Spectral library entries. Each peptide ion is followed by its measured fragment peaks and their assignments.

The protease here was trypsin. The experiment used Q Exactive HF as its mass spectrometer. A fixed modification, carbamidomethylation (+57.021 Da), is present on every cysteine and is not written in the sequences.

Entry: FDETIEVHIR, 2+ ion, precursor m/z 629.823
92.017;84
102.056;93 [E immonium]
110.072;276 [H immonium]
120.081;999 [F immonium]
129.103;310
130.086;184
136.076;285
147.113;341
157.133;79
166.061;84
175.119;280 [y1]
178.053;253
187.144;107 [internal TI-28]
191.118;75
213.087;70 [internal ET-18]
215.139;62 [internal TI]
217.098;164
221.103;278
231.097;75 [internal ET]
235.107;379 [a2]
245.076;114 [internal DE]
246.182;148
249.098;608
250.082;72
251.150;88 [internal HI]
263.103;524 [b2]
267.109;539
288.203;90 [y2]
317.219;112
328.113;84 [internal DET-18]
346.125;94 [internal DET]
362.182;78
378.166;83
380.192;123
388.257;128
392.141;124 [b3]
425.262;260 [y3]
459.259;103
460.256;71
475.182;143 [b4-18]
477.211;141
489.769;70 [y8-18^2]
491.249;74
493.193;96 [b4]
501.337;69
524.331;368 [y4]
562.285;74
564.823;96
620.332;62
633.329;97
640.272;71
653.372;662 [y5]
739.336;85
757.350;124
766.456;464 [y6]
867.504;423 [y7]
870.431;69
878.496;198
941.468;72
978.526;60
991.582;170
996.547;316 [y8]
1012.504;69
1111.576;158 [y9]
Match probability: 99%